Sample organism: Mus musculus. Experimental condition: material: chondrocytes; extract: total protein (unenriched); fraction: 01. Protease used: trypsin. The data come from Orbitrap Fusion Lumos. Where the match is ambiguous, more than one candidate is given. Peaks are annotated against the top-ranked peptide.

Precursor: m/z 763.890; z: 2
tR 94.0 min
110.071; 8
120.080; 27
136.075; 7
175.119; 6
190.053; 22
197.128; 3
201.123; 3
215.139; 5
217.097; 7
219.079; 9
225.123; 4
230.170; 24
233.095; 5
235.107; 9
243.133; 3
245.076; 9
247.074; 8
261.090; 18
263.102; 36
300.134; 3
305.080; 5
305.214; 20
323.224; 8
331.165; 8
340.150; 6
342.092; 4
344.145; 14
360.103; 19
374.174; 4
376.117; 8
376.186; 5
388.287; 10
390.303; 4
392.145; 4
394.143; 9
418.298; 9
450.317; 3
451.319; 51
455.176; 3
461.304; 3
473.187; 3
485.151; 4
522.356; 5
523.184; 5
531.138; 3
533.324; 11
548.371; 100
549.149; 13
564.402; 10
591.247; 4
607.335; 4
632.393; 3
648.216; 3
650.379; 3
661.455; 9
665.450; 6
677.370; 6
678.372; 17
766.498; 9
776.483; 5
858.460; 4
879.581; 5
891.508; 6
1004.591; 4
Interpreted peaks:
y1 451.319
y2 548.371
y3 661.455
y4 776.483
y5 891.508
y6 1004.591
b2 263.102
b3 394.143
b4 523.184
a2 235.107
int(LDD) 344.145
int(MEL) 374.174
int(DME) 376.117
int(ELDD) 473.187
imm F 120.080
whole tag 305.214
Peptide: FDMELDDLPK(+304.21)
Estimated probability: 99%
Chemical formula: C62[13C]7H108N12[15N]2O22S
Backbone bonds with an ion: 8 of 9
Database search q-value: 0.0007
Observed mass: 1525.765 Da